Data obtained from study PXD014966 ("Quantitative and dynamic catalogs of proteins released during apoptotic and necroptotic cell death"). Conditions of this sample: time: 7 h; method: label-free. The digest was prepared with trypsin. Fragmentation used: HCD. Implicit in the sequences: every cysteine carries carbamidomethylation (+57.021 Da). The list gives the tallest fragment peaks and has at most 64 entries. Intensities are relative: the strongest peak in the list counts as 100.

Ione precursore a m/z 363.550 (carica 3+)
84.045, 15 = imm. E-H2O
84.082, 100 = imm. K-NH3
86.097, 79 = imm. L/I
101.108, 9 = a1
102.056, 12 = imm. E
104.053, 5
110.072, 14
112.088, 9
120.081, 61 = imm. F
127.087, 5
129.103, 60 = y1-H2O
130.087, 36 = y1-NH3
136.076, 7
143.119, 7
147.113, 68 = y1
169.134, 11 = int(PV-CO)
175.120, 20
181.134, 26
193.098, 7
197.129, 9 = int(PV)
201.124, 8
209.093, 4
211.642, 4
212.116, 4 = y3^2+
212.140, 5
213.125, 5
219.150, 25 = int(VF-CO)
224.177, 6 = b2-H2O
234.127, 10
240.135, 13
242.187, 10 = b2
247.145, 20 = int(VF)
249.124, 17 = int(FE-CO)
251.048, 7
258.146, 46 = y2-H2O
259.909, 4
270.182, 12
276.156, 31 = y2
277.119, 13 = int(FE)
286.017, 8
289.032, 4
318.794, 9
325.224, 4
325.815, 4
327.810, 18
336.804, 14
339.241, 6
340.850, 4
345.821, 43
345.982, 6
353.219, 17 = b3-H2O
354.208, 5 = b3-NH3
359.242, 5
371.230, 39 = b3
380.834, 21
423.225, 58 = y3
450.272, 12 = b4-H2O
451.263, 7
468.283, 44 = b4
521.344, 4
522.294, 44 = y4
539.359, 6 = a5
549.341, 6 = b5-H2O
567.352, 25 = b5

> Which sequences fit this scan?
KLEPVVFEK
Assignment confidence: 99%
Other contenders: none